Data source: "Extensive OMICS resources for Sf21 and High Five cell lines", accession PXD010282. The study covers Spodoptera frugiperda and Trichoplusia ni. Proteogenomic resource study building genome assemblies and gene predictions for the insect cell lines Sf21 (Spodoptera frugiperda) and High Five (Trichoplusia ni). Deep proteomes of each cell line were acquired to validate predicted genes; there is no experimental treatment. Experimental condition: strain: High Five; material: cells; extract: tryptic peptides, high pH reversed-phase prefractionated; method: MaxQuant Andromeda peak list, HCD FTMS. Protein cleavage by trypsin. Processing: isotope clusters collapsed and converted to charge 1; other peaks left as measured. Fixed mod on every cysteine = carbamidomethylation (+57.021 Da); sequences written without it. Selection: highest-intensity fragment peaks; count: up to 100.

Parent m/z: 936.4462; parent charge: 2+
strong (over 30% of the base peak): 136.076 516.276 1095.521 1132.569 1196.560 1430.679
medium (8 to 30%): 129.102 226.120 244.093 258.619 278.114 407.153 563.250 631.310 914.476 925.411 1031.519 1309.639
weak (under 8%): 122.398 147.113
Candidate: GVYNEITGLFM(ox)DPQSGK (prob. 0.90)
Monoisotopic mass: 1870.8771 Da
Mass error: +0.4 ppm
Matched intensity: 84%
Cleavages seen: 7 of 16
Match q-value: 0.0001
Residues whose order the peaks leave open: G1-E5, G8-L9, F10-M11, P13-G16
Marked peaks:
a2: 129.102
imm(Y): 136.076
y1: 147.113
int PQ: 226.120
int NE: 244.093
int YN: 278.114
y5: 516.276
b5: 563.250
y6: 631.310
y8: 925.411
y10-CH4SO: 1031.519
y10: 1095.521
y11-CH4SO: 1132.569
y11: 1196.560
y12: 1309.639